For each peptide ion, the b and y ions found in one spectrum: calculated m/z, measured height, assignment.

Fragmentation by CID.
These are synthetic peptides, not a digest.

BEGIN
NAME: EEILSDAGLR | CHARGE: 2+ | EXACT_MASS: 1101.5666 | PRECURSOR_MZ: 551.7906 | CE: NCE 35
|| mz || rel_int || annotation ||
|| 175.119 || 60 || y1 ||
|| 259.092 || 80 || b2 ||
|| 288.203 || 40 || y2 ||
|| 309.664 || 10 || y6^2 ||
|| 345.224 || 190 || y3 ||
|| 366.206 || 40 || y7^2 ||
|| 372.177 || 90 || b3 ||
|| 416.262 || 150 || y4 ||
|| 422.748 || 150 || y8^2 ||
|| 485.261 || 80 || b4 ||
|| 487.269 || 10 || y9^2 ||
|| 531.289 || 400 || y5 ||
|| 572.293 || 20 || b5 ||
|| 618.321 || 1000 || y6 ||
|| 687.320 || 20 || b6 ||
|| 731.405 || 390 || y7 ||
|| 758.357 || 50 || b7 ||
|| 815.378 || 230 || b8 ||
|| 844.489 || 130 || y8 ||
|| 928.462 || 20 || b9 ||
END

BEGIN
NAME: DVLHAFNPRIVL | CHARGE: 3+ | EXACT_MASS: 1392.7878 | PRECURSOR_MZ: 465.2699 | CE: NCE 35
|| mz || rel_int || annotation ||
|| 132.102 || 20 || y1 ||
|| 215.103 || 70 || b2 ||
|| 231.170 || 40 || y2 ||
|| 299.208 || 100 || y5^2 ||
|| 328.187 || 80 || b3 ||
|| 342.179 || 30 || b6^2 ||
|| 356.229 || 40 || y6^2 ||
|| 399.201 || 390 || b7^2 ||
|| 429.763 || 40 || y7^2 ||
|| 447.727 || 140 || b8^2 ||
|| 500.355 || 20 || y4 ||
|| 525.778 || 60 || b9^2 ||
|| 533.811 || 20 || y9^2 ||
|| 536.283 || 10 || b5 ||
|| 582.320 || 320 || b10^2 ||
|| 590.353 || 810 || y10^2 ||
|| 597.408 || 320 || y5 ||
|| 631.854 || 1000 || b11^2 ||
|| 683.351 || 30 || b6 ||
|| 711.451 || 40 || y6 ||
|| 797.394 || 110 || b7 ||
END

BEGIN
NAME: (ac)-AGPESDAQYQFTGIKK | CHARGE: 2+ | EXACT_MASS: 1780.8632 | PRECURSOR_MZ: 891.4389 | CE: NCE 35
|| mz || rel_int || annotation ||
|| 275.208 || 40 || y2 ||
|| 397.172 || 50 || b4 ||
|| 445.313 || 100 || y4 ||
|| 484.204 || 40 || b5 ||
|| 492.779 || 10 || y8^2 ||
|| 546.361 || 100 || y5 ||
|| 556.809 || 50 || y9^2 ||
|| 592.327 || 240 || y10^2 ||
|| 599.231 || 60 || b6 ||
|| 649.841 || 70 || y11^2 ||
|| 670.268 || 60 || b7 ||
|| 693.429 || 430 || y6 ||
|| 757.878 || 20 || y13^2 ||
|| 798.326 || 50 || b8 ||
|| 806.404 || 360 || y14^2 ||
|| 818.386 || 160 || b15^2 ||
|| 821.488 || 120 || y7 ||
|| 834.915 || 1000 || y15^2 ||
|| 961.390 || 90 || b9 ||
|| 984.551 || 260 || y8 ||
|| 1089.448 || 20 || b10 ||
|| 1112.610 || 160 || y9 ||
|| 1183.647 || 470 || y10 ||
|| 1236.517 || 60 || b11 ||
|| 1298.674 || 130 || y11 ||
|| 1337.564 || 20 || b12 ||
|| 1385.706 || 100 || y12 ||
|| 1394.586 || 30 || b13 ||
|| 1514.749 || 20 || y13 ||
END

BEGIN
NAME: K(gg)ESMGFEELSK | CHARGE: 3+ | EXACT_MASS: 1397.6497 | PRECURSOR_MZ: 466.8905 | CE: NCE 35
|| mz || rel_int || annotation ||
|| 147.113 || 110 || y1 ||
|| 186.598 || 40 || b2^2 ||
|| 234.145 || 230 || y2 ||
|| 295.634 || 70 || b4^2 ||
|| 303.161 || 140 || y5^2 ||
|| 324.145 || 80 || b5^2 ||
|| 347.229 || 170 || y3 ||
|| 372.188 || 170 || b2 ||
|| 376.695 || 640 || y6^2 ||
|| 397.679 || 410 || b6^2 ||
|| 405.206 || 740 || y7^2 ||
|| 459.220 || 110 || b3 ||
|| 476.271 || 560 || y4 ||
|| 514.242 || 180 || y9^2 ||
|| 526.721 || 180 || b8^2 ||
|| 578.763 || 60 || y10^2 ||
|| 583.263 || 360 || b9^2 ||
|| 590.260 || 550 || b4 ||
|| 605.314 || 1000 || y5 ||
|| 626.779 || 210 || b10^2 ||
|| 647.282 || 500 || b5 ||
|| 752.383 || 180 || y6 ||
|| 794.350 || 150 || b6 ||
|| 809.404 || 330 || y7 ||
|| 923.393 || 20 || b7 ||
END

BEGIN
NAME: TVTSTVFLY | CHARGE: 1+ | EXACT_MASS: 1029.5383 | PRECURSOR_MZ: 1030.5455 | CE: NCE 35
|| mz || rel_int || annotation ||
|| 389.203 || 39 || b4 ||
|| 442.234 || 20 || y3 ||
|| 490.251 || 20 || b5 ||
|| 541.302 || 20 || y4 ||
|| 589.319 || 255 || b6 ||
|| 642.350 || 20 || y5 ||
|| 729.382 || 39 || y6 ||
|| 736.388 || 353 || b7 ||
|| 830.429 || 196 || y7 ||
|| 849.472 || 1000 || b8 ||
END

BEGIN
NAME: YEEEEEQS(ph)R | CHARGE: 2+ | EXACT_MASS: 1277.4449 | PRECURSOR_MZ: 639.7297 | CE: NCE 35
|| mz || rel_int || annotation ||
|| 293.113 || 1000 || b2 ||
|| 342.117 || 120 || y2 ||
|| 364.634 || 10 || y5^2 ||
|| 422.156 || 330 || b3 ||
|| 470.176 || 100 || y3 ||
|| 493.677 || 90 || y7^2 ||
|| 551.198 || 360 || b4 ||
|| 558.198 || 60 || y8^2 ||
|| 599.219 || 180 || y4 ||
|| 680.241 || 200 || b5 ||
|| 728.261 || 290 || y5 ||
|| 809.284 || 140 || b6 ||
|| 857.304 || 280 || y6 ||
|| 937.342 || 80 || b7 ||
|| 986.346 || 820 || y7 ||
|| 1115.389 || 30 || y8 ||
END

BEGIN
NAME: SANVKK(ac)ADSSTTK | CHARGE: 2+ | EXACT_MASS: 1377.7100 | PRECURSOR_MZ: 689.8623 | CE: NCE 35
|| mz || rel_int || annotation ||
|| 248.160 || 50 || y2 ||
|| 273.119 || 140 || b3 ||
|| 349.208 || 60 || y3 ||
|| 355.172 || 40 || y7^2 ||
|| 371.216 || 20 || b7^2 ||
|| 372.188 || 180 || b4 ||
|| 436.240 || 70 || y4 ||
|| 440.225 || 10 || y8^2 ||
|| 472.246 || 10 || b9^2 ||
|| 500.283 || 30 || b5 ||
|| 504.272 || 190 || y9^2 ||
|| 523.272 || 1000 || y5 ||
|| 553.806 || 150 || y10^2 ||
|| 566.286 || 10 || b11^2 ||
|| 610.828 || 440 || y11^2 ||
|| 616.810 || 10 || b12^2 ||
|| 638.299 || 230 || y6 ||
|| 646.346 || 70 || y12^2 ||
|| 670.388 || 270 || b6 ||
|| 709.336 || 460 || y7 ||
|| 741.425 || 110 || b7 ||
|| 856.452 || 810 || b8 ||
|| 879.442 || 960 || y8 ||
|| 943.484 || 50 || b9 ||
|| 1007.537 || 630 || y9 ||
|| 1030.516 || 40 || b10 ||
|| 1106.605 || 100 || y10 ||
|| 1131.564 || 50 || b11 ||
|| 1220.648 || 20 || y11 ||
|| 1232.612 || 60 || b12 ||
END

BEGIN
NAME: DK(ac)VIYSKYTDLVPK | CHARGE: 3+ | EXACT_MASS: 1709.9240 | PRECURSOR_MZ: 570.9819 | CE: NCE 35
|| mz || rel_int || annotation ||
|| 244.166 || 90 || y2 ||
|| 286.140 || 180 || b2 ||
|| 385.208 || 150 || b3 ||
|| 438.745 || 10 || b7^2 ||
|| 456.318 || 60 || y4 ||
|| 482.279 || 20 || y8^2 ||
|| 498.292 || 40 || b4 ||
|| 520.277 || 10 || b8^2 ||
|| 525.795 || 50 || y9^2 ||
|| 607.327 || 210 || y10^2 ||
|| 628.314 || 40 || b10^2 ||
|| 661.356 || 20 || b5 ||
|| 663.869 || 390 || y11^2 ||
|| 672.393 || 60 || y6 ||
|| 684.856 || 30 || b11^2 ||
|| 713.403 || 1000 || y12^2 ||
|| 734.390 || 10 || b12^2 ||
|| 748.388 || 20 || b6 ||
|| 835.456 || 70 || y7 ||
|| 876.483 || 20 || b7 ||
END

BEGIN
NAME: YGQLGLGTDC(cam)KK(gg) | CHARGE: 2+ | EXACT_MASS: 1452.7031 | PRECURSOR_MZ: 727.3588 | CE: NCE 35
|| mz || rel_int || annotation ||
|| 221.092 || 20 || b2 ||
|| 261.156 || 100 || y1 ||
|| 349.151 || 230 || b3 ||
|| 389.251 || 40 || y2 ||
|| 462.235 || 120 || b4 ||
|| 468.234 || 10 || y7^2 ||
|| 519.256 || 70 || b5 ||
|| 549.281 || 480 || y3 ||
|| 553.287 || 50 || y9^2 ||
|| 597.285 || 30 || b11^2 ||
|| 617.316 || 100 || y10^2 ||
|| 632.340 || 260 || b6 ||
|| 645.827 || 110 || y11^2 ||
|| 664.308 || 190 || y4 ||
|| 689.362 || 50 || b7 ||
|| 765.356 || 150 || y5 ||
|| 790.409 || 30 || b8 ||
|| 822.377 || 1000 || y6 ||
|| 905.436 || 280 || b9 ||
|| 935.461 || 240 || y7 ||
|| 992.483 || 710 || y8 ||
|| 1065.467 || 20 || b10 ||
|| 1105.567 || 230 || y9 ||
|| 1193.562 || 120 || b11 ||
END